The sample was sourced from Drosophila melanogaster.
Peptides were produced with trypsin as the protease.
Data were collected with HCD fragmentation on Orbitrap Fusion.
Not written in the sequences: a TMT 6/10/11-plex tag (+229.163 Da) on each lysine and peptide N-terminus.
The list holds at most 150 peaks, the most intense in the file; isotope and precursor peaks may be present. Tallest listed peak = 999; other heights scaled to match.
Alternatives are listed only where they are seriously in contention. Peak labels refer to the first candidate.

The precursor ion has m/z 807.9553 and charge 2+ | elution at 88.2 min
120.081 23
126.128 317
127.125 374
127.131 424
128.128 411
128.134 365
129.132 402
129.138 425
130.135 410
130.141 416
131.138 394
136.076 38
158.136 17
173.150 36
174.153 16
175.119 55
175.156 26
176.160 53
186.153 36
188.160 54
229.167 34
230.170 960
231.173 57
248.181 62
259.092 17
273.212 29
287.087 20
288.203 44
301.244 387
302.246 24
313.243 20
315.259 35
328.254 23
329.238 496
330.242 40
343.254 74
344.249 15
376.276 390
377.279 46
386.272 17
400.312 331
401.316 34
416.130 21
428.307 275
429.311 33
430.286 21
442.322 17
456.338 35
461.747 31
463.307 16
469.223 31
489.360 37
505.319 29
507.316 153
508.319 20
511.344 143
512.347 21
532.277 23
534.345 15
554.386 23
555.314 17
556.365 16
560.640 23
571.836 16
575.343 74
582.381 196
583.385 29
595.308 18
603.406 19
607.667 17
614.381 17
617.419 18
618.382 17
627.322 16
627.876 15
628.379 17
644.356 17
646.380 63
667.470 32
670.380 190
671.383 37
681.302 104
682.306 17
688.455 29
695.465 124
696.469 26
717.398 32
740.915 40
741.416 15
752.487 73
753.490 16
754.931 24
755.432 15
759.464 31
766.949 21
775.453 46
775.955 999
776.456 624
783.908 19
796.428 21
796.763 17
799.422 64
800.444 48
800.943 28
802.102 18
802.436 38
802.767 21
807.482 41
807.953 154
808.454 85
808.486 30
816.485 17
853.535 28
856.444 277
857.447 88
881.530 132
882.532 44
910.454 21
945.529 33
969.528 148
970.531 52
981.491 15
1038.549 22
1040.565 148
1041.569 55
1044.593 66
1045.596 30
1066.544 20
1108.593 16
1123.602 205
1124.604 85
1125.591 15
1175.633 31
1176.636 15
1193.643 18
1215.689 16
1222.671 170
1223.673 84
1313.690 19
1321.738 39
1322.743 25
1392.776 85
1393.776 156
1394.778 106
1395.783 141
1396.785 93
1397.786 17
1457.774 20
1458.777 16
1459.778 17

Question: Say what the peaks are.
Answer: parent-CH4SO++ 775.955 | intact tag 230.170 | parent-CH4SO++ isotope 776.456 | b1+ 329.238 | reporter ion 129.138 | reporter ion 127.131 | reporter ion 130.141 | reporter ion 128.128 | reporter ion 130.135 | reporter ion 129.132 | reporter ion 131.138 | y1+ 376.276 | a1+ 301.244 | reporter ion 127.125 | reporter ion 128.134 | a2+ 400.312 | reporter ion 126.128 | y5+ 856.444 | b2+ 428.307 | y8-CH4SO+ 1123.602 | b4-CH4SO+ 582.381 | y3+ 670.380 | y9-CH4SO+ 1222.671 | parent++ 807.953 | y2+ 507.316 | y6+ 969.528 | y7+ 1040.565 | b3-CH4SO+ 511.344 | b7-CH4SO+ 881.530 | b5-CH4SO+ 695.465 | y5+ isotope 857.447 | parent++ isotope 808.454 | y8-CH4SO+ isotope 1124.604 | y9-CH4SO+ isotope 1223.673 | b3+ 575.343 | b6-CH4SO+ 752.487 | b8-CH4SO+ 1044.593 | y4+ 799.422 | b4+ 646.380 | intact tag isotope 231.173 | y7+ isotope 1041.569 | y6+ isotope 970.531 | y1+ isotope 377.279 | b7-CH4SO+ isotope 882.532 | b1+ isotope 330.242 | Y immonium 136.076 | y3+ isotope 671.383 | a2+ isotope 401.316 | b2+ isotope 429.311 | b7+ 945.529 | b5+ 759.464 | b9-CH4SO+ 1175.633 | b8-CH4SO+ isotope 1045.596 | b4-CH4SO+ isotope 583.385 | b5-CH4SO+ isotope 696.469 | a1+ isotope 302.246 | b3-CH4SO+ isotope 512.347 | y2+ isotope 508.319 | b6+ 816.485 | a4+ 618.382 | b6-CH4SO+ isotope 753.490 | b8+ 1108.593 | b9-CH4SO+ isotope 1176.636

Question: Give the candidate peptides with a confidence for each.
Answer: VVM(ox)ALGEYMK
Probability: 99%
Runners-up: none

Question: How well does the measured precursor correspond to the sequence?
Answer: We calculate m/z 807.9536, so the error is +2.1 ppm.

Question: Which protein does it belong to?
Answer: Eukaryotic initiation factor 4A (eIF4A, Q02748), residues 117 to 126; the same sequence is also encoded elsewhere (other genes: 1).

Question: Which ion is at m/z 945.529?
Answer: The peak at m/z 945.529 comes from b7+, that is, the first 7 residues (VVMALGE), charge 1+.

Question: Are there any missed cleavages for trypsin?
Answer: There are none.